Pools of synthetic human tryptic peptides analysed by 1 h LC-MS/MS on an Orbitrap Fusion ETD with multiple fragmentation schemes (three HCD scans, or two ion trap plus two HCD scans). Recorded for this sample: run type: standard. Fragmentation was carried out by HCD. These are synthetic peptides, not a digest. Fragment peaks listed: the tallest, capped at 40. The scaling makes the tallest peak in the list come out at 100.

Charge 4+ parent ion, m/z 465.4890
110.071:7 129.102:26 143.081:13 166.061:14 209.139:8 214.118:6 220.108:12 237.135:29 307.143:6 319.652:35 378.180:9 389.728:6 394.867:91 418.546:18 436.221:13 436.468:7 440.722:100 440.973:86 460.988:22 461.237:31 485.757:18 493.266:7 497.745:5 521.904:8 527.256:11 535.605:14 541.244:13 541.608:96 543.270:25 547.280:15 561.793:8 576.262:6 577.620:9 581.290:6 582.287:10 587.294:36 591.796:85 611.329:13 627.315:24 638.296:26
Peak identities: 307.14 y2; 378.18 y3; 541.24 y4; 638.30 y5; 319.65 y5^2+; 527.26 y9^2+; 541.61 y13^3+; 587.29 y14^3+; 440.72 y14^4+; 237.14 b2; 547.28 b9^2+; 611.33 b10^2+; 129.10 y1-H2O; 209.14 a2; 460.99 parent-H2O^4+; 461.24 parent-NH3^4+; 110.07 Imm-H; 440.97 y14^4+ iso1
First choice: VHYRIHTGEKPYAC(cam)K
Match confidence: 99%
Formula: C83H127N25O22S | Calculated mass: 1857.9308 Da | Share of listed intensity explained: 58% | Bonds covered: 8 of 14 | Precursor neutral mass: 1857.927 Da